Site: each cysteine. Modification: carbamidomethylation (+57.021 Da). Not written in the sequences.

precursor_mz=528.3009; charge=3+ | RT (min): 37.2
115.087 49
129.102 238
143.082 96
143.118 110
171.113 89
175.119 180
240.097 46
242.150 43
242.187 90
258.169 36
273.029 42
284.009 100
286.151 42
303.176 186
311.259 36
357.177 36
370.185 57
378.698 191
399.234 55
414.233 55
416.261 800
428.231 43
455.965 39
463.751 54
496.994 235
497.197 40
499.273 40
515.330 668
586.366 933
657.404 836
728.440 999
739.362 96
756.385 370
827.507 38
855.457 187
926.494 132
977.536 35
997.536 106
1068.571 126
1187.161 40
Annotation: y1 +R 175.119 | y2 +Q 303.176 | y3 +I 416.261 | y4 +V 515.330 | y4++ 258.169 | y5 +A 586.366 | y6 +A 657.404 | y7 +A 728.440 | y8 +V 827.507 | b2 +LK 242.187 | b6 756.385 | b6++ 378.698 | b7 +V 855.457 | b7++ 428.231 | b8 +A 926.494 | b8++ 463.751 | b9 +A 997.536 | b9++ 499.273 | b10 +A 1068.571 | y2-NH3 286.151 | y3-NH3 399.234 | b6-NH3 739.362 | b6-NH3++ 370.185 | int AA-CO 115.087 | int AA 143.082 | int VA-CO 143.118 | int VA 171.113 | int IQ 242.150 | int QEV 357.177
Possible identities:
1. LKEQQEVAAAVIQR, 95%
Mods: none | Calculated mass: 1581.8839 Da | Precursor mass error: -1.9 ppm | Backbone bonds with an ion: 9 of 13 | Protein match: Calmodulin-binding transcription activator 2 (CAMTA2, O94983) | Residues: 1067-1080 | Protein's organism: Homo sapiens | Measured neutral mass: 1581.881 Da | Order taken from the database: L1-K2, E3-E6

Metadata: The sample analysed here came from Homo sapiens. The digestion used trypsin. Fragmentation used: HCD.